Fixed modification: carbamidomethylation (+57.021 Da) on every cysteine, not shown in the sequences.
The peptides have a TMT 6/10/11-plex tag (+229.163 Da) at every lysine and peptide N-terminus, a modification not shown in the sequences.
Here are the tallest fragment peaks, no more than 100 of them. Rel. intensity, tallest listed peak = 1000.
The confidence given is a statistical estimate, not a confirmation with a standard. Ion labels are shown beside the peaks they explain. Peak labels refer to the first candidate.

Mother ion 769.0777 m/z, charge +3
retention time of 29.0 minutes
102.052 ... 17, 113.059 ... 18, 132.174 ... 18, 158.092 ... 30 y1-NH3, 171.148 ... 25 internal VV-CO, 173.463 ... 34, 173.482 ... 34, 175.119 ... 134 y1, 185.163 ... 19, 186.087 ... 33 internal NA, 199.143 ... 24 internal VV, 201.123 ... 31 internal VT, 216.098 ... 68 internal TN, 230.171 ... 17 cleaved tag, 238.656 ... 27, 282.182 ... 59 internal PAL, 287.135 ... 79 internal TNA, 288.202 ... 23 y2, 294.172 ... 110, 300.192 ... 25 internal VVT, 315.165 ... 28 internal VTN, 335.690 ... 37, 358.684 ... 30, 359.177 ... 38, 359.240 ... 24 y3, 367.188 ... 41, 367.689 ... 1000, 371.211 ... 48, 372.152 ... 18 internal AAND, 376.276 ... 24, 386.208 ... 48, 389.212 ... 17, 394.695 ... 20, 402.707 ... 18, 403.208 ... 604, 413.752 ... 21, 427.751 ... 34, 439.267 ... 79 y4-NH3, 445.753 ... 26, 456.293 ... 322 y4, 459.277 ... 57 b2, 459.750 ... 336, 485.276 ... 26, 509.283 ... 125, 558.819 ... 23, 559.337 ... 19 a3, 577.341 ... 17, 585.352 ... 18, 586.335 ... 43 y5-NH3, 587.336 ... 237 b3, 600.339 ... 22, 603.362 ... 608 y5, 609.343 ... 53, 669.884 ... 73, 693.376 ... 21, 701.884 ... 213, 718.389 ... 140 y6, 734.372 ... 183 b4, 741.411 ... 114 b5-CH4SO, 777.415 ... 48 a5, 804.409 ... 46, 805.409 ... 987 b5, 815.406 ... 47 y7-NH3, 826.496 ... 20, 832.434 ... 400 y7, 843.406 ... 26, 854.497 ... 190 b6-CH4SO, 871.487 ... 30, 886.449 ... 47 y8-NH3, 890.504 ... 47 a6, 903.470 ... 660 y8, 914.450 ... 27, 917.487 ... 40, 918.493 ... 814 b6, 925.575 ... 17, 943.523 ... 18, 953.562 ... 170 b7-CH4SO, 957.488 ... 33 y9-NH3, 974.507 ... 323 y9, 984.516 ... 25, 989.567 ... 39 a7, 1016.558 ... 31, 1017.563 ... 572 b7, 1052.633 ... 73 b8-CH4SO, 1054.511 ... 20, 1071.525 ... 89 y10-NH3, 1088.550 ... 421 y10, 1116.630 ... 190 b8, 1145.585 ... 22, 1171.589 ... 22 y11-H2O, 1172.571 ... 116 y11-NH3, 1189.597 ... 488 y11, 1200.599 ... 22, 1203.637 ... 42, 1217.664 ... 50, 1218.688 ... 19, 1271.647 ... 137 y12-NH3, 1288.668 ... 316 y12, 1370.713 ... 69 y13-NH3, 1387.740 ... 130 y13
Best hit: TQQM(+15.99)ALVVTNAANDFPALR [0.99]
Modifications: oxidation on M4
Precursor mass error: +0.6 ppm
Share of listed intensity explained: 71%
Bond coverage: 17 of 18
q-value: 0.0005
Order taken from the database: T1-Q2

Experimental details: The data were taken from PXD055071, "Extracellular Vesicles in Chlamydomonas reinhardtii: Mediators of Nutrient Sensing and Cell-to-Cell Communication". The sample comes from Chlamydomonas reinhardtii. Recorded for this sample: material: extracellular vesicles from culture medium. Peptides were generated by digestion with trypsin. The instrument in this experiment was Orbitrap Fusion; ions were fragmented by HCD.